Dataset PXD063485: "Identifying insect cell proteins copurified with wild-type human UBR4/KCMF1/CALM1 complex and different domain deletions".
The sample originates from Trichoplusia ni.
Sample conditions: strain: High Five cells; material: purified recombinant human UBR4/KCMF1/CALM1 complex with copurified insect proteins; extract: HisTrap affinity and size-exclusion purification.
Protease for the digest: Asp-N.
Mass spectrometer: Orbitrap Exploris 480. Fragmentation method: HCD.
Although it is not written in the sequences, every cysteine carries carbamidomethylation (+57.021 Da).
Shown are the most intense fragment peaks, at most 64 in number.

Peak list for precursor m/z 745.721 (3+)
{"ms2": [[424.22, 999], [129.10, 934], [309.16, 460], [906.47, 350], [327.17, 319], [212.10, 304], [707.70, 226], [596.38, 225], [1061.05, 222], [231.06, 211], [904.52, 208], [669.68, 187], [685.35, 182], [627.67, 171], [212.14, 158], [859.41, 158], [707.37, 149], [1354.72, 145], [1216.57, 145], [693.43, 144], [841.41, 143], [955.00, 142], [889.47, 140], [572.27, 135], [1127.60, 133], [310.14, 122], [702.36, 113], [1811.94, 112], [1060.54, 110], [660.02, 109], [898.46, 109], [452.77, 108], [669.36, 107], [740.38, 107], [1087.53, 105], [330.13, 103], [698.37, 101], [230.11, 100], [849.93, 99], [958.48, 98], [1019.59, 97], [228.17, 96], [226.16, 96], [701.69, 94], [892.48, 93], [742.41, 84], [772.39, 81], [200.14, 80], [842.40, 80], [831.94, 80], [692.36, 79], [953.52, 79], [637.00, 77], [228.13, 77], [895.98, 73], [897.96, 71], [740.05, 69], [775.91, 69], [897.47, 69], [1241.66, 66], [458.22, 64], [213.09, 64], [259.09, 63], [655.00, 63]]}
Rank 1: DDVKNLSSVEEPKKEIPPNP
Est. probability: 0.99
Modifications: none | Molecular formula: C97H159N25O35 | Calculated monoisotopic mass: 2234.1430 Da | Explained intensity: 66% | Residues whose order the peaks leave open: P12-E15
Matched peaks: 200.14 is internal NL-28, 212.10 is y2-18, 213.09 is y2-17, 226.16 is internal PK, 228.13 is internal NL, 228.17 is internal VK, 230.11 is y2, 231.06 is b2, 259.09 is internal EE, 309.16 is y3-18, 310.14 is y3-17, 327.17 is y3, 330.13 is b3, 424.22 is y4, 452.77 is y8-18^2+, 458.22 is b4, 572.27 is b5, 596.38 is internal PKKEI, 685.35 is b6, 693.43 is internal PKKEIP, 740.05 is precursor-17^3+, 740.38 is precursor-17^3+ isotope, 772.39 is b7, 775.91 is y14^2+, 841.41 is b8-18, 849.93 is b15^2+, 859.41 is b8, 889.47 is y16^2+, 897.47 is b16-18^2+, 897.96 is b16-17^2+, 904.52 is y8-18, 906.47 is b16^2+, 953.52 is y17^2+, 955.00 is b17^2+, 958.48 is b9, 1019.59 is y9, 1060.54 is b19^2+, 1061.05 is b19^2+ isotope, 1087.53 is b10, 1216.57 is b11, 1811.94 is b16